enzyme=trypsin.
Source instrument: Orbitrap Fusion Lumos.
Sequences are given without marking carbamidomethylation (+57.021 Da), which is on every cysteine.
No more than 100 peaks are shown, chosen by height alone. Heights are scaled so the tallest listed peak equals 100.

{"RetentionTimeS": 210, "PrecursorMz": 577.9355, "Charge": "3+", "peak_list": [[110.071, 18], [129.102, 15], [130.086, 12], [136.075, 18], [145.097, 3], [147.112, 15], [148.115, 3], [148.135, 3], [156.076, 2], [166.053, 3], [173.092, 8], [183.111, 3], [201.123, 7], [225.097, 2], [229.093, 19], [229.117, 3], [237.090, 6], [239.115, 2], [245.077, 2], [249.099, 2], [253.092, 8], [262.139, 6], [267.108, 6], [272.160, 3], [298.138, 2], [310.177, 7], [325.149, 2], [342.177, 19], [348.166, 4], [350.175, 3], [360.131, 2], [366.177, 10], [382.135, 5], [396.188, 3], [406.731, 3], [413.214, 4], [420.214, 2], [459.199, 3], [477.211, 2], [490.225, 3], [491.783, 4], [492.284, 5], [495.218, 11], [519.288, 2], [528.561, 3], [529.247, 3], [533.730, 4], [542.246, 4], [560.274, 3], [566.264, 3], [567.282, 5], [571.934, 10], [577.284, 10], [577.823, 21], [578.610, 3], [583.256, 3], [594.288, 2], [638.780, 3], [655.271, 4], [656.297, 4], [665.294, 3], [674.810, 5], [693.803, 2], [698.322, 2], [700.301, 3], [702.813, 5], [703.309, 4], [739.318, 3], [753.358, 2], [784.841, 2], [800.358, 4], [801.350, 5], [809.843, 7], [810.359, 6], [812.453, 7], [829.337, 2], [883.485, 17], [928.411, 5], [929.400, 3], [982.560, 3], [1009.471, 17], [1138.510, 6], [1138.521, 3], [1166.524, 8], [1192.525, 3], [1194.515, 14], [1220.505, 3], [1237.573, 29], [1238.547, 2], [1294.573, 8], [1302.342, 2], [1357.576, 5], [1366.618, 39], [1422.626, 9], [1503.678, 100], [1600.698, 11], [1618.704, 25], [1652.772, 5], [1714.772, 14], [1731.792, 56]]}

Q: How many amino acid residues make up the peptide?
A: A total of 15 residues.

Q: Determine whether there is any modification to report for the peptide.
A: No, nothing to report.

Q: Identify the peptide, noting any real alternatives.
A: LDHEVEGGRGDEQYK
How sure: confident

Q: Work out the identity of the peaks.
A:
* 110.07 = immonium H
* 129.10 = y1-H2O+
* 130.09 = y1-NH3+
* 136.08 = immonium Y
* 147.11 = y1+
* 148.12 = y1+ M+1
* 201.12 = a2+
* 225.10 = internal-DH-CO
* 229.12 = b2+
* 239.12 = internal-HE-CO
* 245.08 = internal-DE
* 249.10 = internal-HE-H2O
* 253.09 = internal-DH
* 267.11 = internal-HE
* 310.18 = y2+
* 348.17 = b3-H2O+
* 366.18 = b3+
* 382.14 = internal-DHE
* 477.21 = b4-H2O+
* 495.22 = b4+
* 567.28 = y4+
* 571.93 = precursor-H2O+++
* 583.26 = b11++
* 594.29 = b5+
* 638.78 = b12-H2O++
* 674.81 = y12-H2O++
* 702.81 = b13-H2O++
* 703.31 = b13-H2O++ M+1
* 739.32 = y6+
* 784.84 = b14-NH3++
* 801.35 = y14-NH3++
* 809.84 = y14++
* 1009.47 = y9+
* 1138.51 = y10+
* 1237.57 = y11+
* 1294.57 = b12+
* 1366.62 = y12+
* 1422.63 = b13+
* 1503.68 = y13+
* 1600.70 = y14-H2O+
* 1618.70 = y14+
* 1731.79 = precursor+

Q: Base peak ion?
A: The peak at m/z 1503.678 is assigned to y13+, which represents the last 13 residues (HEVEGGRGDEQYK), charge 1+.

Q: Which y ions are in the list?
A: y1, y2, y4, y6, y9, y10, y11, y12, y13 and y14.

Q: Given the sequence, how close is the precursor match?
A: Taking 577.9359 as the calculated m/z, the error equals -0.8 ppm.